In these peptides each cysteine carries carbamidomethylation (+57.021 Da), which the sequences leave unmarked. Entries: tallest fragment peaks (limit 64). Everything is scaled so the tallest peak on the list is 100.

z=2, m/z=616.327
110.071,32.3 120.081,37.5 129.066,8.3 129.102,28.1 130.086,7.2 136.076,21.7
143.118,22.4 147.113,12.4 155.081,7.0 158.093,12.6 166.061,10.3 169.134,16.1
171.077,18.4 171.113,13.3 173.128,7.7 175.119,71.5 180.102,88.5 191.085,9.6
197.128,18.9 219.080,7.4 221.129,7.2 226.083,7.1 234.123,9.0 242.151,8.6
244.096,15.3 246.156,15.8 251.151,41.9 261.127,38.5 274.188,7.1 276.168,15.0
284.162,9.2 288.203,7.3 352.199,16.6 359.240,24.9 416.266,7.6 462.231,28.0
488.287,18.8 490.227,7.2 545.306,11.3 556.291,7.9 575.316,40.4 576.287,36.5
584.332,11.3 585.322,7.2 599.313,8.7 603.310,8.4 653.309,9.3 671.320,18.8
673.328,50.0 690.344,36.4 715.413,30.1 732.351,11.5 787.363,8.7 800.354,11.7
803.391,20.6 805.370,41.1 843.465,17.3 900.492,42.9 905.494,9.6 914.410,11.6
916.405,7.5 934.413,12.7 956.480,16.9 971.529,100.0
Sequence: LM(+15.99)AGQVAEQLR
Probability: 99%
Mods: oxidation on M2; Calculated monoisotopic mass: 1230.6391 Da; Intensity explained: 29%; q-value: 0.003; Protein match: Laminin subunit beta-3 (LAMB3, Q13751); Organism: Homo sapiens; Peptide ends: one end was not made by the enzyme; Order not shown by the fragments: L1-M2, V6-A7
Explained peaks: 175.119 (y1), 288.203 (y2), 416.266 (y3), 545.306 (y4), 715.413 (y6), 843.465 (y7), 900.492 (y8), 971.529 (y9), 261.127 (b2), 158.093 (y1-NH3), 599.313 (y5-NH3), 197.128 (b2-CH4SO), 584.332 (p-CH4SO^2+)

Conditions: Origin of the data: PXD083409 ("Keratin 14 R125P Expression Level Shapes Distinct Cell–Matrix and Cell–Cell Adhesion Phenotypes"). This sample is of Homo sapiens origin. Sample conditions: material: integrin adhesion complexes from keratinocytes; time: 72 h culture; extract: DTBP-crosslinked integrin adhesion complex isolation, in-gel trypsin digestion. Cleavage enzyme: trypsin. Instrument used: Q Exactive HF.